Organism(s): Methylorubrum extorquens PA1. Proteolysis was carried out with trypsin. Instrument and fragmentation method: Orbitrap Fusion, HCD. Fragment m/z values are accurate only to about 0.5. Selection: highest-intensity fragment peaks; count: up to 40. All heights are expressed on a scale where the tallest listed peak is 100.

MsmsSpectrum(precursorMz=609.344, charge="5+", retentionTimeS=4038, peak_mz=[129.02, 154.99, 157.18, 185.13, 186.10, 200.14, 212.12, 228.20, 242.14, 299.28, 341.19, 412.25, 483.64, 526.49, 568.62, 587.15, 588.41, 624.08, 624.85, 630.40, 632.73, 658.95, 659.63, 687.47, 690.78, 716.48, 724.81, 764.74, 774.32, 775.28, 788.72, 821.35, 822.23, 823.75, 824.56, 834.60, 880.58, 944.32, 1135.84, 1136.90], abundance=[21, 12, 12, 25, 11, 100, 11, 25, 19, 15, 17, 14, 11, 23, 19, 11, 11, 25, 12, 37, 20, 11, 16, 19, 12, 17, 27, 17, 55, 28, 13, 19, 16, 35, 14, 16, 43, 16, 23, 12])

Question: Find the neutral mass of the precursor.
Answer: From (m/z − 1.00728) × 5 we get 3041.684 Da.

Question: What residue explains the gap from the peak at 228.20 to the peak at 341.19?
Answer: The interval measures 112.99 and matches leucine or isoleucine (L/I), residue mass 113.08.

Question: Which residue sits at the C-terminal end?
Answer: Arginine, written R.

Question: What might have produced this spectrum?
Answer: NIIANPNC(cam)STAQLVVALKPLHEAATIKR 99%

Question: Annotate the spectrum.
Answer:
mz,ion
157.18,y1-H2O
200.14,a2
228.20,b2
341.19,b3
412.25,b4
526.49,b5
568.62,y10++
588.41,y5
632.73,y11++
659.63,y6
687.47,y19+++
716.48,y20+++
724.81,y13++
774.32,y14++
788.72,y7
823.75,y15++
944.32,y17++
1135.84,y10
1136.90,y10 isotope

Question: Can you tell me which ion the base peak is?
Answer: That peak, m/z 200.14, is a2: the first 2 residues (NI), charge 1+, minus CO.

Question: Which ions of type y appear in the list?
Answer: y5, y6, y7, y10, y11, y13, y14, y15, y17, y19 and y20.